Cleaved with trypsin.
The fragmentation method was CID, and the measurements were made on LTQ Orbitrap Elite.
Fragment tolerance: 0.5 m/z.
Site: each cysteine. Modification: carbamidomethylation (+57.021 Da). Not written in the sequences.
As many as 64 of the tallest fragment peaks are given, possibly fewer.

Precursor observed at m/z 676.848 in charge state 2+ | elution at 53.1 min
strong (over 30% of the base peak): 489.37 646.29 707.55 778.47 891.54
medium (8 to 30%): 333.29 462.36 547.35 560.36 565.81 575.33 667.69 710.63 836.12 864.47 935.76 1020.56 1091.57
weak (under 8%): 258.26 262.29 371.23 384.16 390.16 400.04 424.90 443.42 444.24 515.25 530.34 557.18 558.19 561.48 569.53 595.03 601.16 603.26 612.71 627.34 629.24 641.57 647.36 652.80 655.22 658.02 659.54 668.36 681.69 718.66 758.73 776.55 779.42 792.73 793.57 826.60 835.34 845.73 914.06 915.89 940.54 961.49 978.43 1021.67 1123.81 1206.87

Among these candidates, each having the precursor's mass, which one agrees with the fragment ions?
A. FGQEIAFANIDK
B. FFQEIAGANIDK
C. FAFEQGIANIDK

Answer: A
Matches (b and y ions) = 18 for A, 9 for B and 9 for C.

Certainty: very high
Peak assignments: 262.29 (y2), 489.37 (y4), 560.36 (y5), 707.55 (y6), 778.47 (y7), 891.54 (y8), 1020.56 (y9), 333.29 (b3), 462.36 (b4), 575.33 (b5), 646.29 (b6), 864.47 (b8), 978.43 (b9), 1091.57 (b10), 565.81 (y10-H2O++), 444.24 (b4-H2O), 961.49 (b9-NH3), 547.35 (a5), 667.69 (prec-H2O++), 561.48 (y5 isotope), 647.36 (b6 isotope), 779.42 (y7 isotope), 1021.67 (y9 isotope)